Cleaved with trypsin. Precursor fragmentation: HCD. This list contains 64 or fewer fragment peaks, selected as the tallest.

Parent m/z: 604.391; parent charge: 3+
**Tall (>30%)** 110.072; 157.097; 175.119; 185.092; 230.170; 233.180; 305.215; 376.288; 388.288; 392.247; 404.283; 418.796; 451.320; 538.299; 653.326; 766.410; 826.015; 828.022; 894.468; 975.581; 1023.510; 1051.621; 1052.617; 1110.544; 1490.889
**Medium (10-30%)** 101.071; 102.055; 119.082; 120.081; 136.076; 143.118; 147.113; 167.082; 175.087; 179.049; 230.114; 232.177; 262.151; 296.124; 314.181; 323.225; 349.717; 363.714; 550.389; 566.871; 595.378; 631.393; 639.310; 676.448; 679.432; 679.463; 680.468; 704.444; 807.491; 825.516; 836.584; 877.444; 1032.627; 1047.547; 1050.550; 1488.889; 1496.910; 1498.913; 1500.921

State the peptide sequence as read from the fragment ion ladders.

The uncharged mass of the precursor at m/z 604.391 (3+) is 1810.151 Da.

y ions read from the C-terminal end; the starting point is water plus a proton (19.018):
y1 451.320: +432.302 = K(+304.21)
y2 550.389: +99.069 = V
y3 679.432: +129.043 = E
y4 807.491: +128.059 = Q
y6 975.581: +168.090 = possibly A + P (order not shown)
What is left from the last y ion to MH+: 835.58 = possibly K(+304.21) + V, after taking off the terminal +304.21 (order not shown)

b series from the N-terminal end, starting value H+ (1.007):
b1 404.283: +403.276 = V with the terminal +304.21
b2 836.584: +432.301 = K(+304.21)

Reading, N- to C-terminus: [TMTpro]-VK[TMTpro]<gap 168.090>QEVK[TMTpro] (unresolved stretches are given as masses).

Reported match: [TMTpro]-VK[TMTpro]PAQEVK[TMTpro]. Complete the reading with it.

- PA: calculated 168.090, observed 168.090
Whole peptide: calculated 1810.150 Da, measured 1810.151.

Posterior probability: 99%
Marked peaks: 451.320 is y1, 550.389 is y2, 679.432 is y3, 807.491 is y4, 975.581 is y6, 704.444 is y7^2+, 404.283 is b1, 836.584 is b2, 418.796 is b2^2+, 566.871 is b5^2+, 631.393 is b6^2+, 376.288 is a1, 101.071 is imm Q, 102.055 is imm E, 305.215 is whole tag